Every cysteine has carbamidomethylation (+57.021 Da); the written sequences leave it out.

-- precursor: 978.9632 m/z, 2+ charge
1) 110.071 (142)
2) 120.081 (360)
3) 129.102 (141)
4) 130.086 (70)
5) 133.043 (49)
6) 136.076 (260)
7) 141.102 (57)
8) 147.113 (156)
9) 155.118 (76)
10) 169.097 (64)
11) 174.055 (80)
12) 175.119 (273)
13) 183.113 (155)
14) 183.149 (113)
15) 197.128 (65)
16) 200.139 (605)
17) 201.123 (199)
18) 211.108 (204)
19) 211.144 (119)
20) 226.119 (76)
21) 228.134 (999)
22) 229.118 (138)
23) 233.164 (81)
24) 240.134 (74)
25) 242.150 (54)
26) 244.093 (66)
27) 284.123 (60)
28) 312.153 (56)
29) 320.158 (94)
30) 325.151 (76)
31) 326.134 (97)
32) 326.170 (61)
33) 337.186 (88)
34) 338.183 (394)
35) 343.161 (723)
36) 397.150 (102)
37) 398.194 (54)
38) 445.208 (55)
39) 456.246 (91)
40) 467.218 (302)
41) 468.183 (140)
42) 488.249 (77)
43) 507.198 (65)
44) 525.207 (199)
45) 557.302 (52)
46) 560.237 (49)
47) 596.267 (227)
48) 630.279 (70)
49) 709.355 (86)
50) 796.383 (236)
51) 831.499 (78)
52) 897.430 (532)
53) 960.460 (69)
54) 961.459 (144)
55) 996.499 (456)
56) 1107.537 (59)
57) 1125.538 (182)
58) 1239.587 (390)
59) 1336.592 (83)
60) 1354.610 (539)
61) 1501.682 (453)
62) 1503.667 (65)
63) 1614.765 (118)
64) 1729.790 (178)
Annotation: 120.081 -> Imm-F; 136.076 -> Imm-Y; 175.119 -> y1; 183.113 -> VT-H2O internal; 200.139 -> a2; 201.123 -> VT internal; 211.108 -> b2-NH3; 228.134 -> b2; 229.118 -> LD internal; 244.093 -> NE internal; 325.151 -> b3-H2O; 326.134 -> b3-NH3; 338.183 -> y2; 343.161 -> b3; 456.246 -> b4; 596.267 -> y4; 709.355 -> y5; 796.383 -> y6; 897.430 -> y7; 996.499 -> y8; 1107.537 -> y9-H2O; 1125.538 -> y9; 1239.587 -> y10; 1336.592 -> y11-H2O; 1354.610 -> y11; 1501.682 -> y12; 1614.765 -> y13; 1729.790 -> y14
Peptide: NLDLFN(deam)NEVTSIEEYR
ID confidence: firm
Other contenders: none close
Molecular formula: C85H129N21O32
Precursor mass error: +0.3 ppm
Bonds covered: 13 of 15
Order not shown by the fragments: N1-L2

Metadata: Organisms in this study: Spodoptera frugiperda and Trichoplusia ni. Sample details: strain: Sf21; material: cells; extract: tryptic peptides, high pH reversed-phase prefractionated; method: MaxQuant Andromeda peak list, HCD FTMS. Proteins were proteolysed with trypsin. Where isotope peaks gave a fragment's charge, it was converted to its singly charged m/z.